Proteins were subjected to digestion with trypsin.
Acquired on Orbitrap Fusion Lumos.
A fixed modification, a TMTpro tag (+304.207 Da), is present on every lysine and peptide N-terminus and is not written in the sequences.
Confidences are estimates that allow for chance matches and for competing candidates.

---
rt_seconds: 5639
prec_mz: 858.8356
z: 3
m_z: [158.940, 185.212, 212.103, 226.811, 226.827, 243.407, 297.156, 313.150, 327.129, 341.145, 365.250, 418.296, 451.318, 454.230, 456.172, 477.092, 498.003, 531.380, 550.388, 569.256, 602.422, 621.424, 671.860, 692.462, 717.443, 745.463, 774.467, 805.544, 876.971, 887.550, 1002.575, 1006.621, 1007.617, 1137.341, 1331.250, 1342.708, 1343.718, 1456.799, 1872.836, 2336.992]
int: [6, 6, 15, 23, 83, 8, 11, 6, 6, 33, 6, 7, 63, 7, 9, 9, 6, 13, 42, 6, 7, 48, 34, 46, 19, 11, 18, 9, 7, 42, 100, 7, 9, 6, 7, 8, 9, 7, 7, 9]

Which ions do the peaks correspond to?
ion	m/z
y1 +K	451.318
y2 +V	550.388
y3 +A	621.424
y4 +A	692.462
y5 +L	805.544
y7 +NS	1006.621
b1 +L	418.296
b2 +I	531.380
b3 +A	602.422
b4 +D	717.443
b5 +G	774.467
b6 +I	887.550
b7 +D	1002.575
b10 +PNE	1342.708
int. PN	212.103
int. DPN	327.129
int. PNE	341.145
int. PNEL	454.230
int. DPNE	456.172
y7 M+1	1007.617
b10 M+1	1343.718

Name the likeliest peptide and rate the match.
  LIADGIDPNELLNSLAAVK, probability 0.99

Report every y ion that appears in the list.
y1, y2, y3, y4, y5 and y7.

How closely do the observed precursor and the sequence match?
Taking 858.8381 as the calculated m/z, the error equals -2.9 ppm.

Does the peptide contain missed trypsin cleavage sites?
Zero missed sites.

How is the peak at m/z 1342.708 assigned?
That's b10 at m/z 1342.708, in other words the first 10 residues (LIADGIDPNE), charge 1+.